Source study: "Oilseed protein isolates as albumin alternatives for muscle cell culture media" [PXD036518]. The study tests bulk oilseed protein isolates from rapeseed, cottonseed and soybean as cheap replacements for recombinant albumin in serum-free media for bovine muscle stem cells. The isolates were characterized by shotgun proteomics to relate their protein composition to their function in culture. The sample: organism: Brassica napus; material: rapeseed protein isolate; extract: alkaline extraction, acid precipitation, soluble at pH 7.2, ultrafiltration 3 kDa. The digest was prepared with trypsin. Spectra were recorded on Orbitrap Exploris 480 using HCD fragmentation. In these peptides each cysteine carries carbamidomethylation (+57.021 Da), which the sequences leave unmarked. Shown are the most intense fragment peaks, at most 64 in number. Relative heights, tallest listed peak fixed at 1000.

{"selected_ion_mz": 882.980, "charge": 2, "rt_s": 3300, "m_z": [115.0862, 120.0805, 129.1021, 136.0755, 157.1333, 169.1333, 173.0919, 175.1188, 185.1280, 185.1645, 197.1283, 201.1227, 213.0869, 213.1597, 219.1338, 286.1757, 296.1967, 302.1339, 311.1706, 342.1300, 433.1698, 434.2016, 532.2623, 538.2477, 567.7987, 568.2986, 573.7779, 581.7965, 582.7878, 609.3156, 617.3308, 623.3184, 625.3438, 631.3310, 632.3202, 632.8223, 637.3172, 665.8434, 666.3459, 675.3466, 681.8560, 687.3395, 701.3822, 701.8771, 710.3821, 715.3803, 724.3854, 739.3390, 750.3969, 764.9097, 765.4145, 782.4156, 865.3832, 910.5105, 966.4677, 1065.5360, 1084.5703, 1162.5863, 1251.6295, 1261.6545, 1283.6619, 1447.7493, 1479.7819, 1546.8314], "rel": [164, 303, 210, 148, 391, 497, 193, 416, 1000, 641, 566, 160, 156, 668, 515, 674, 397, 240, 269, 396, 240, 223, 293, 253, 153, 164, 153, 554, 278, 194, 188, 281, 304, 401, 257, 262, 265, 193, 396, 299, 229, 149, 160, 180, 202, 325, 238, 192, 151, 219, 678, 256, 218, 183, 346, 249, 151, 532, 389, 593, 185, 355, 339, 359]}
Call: IATPVNWKPDEPVVIS, 0.99
Modifications: none
Chemical formula: C82H129N19O24
Monoisotopic mass: 1763.9458 Da
Explained intensity: 43%
Cleavages seen: 8 of 15
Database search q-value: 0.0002
Precursor neutral mass: 1763.945 Da
Termini: one end was not made by the enzyme
Residues the ladder does not order: I1-A2, P4-V5, N6-W7, P9-E11, P12-V13, I15-S16
Assigned peaks:
mz,ion
157.1333,a2
185.1280,b2
201.1227,y2-H2O
219.1338,y2
286.1757,b3
296.1967,int. PVV
311.1706,int. PVN
342.1300,int. PDE
538.2477,int. PDEPV
625.3438,y6-H2O
637.3172,int. PDEPVV
665.8434,b12-H2O 2+
666.3459,b12-NH3 2+
715.3803,b13-H2O 2+
724.3854,b13 2+
764.9097,b14-H2O 2+
765.4145,b14-NH3 2+
782.4156,b7
910.5105,b8
1251.6295,b11
1283.6619,y11
1447.7493,b13
1479.7819,y13
1546.8314,b14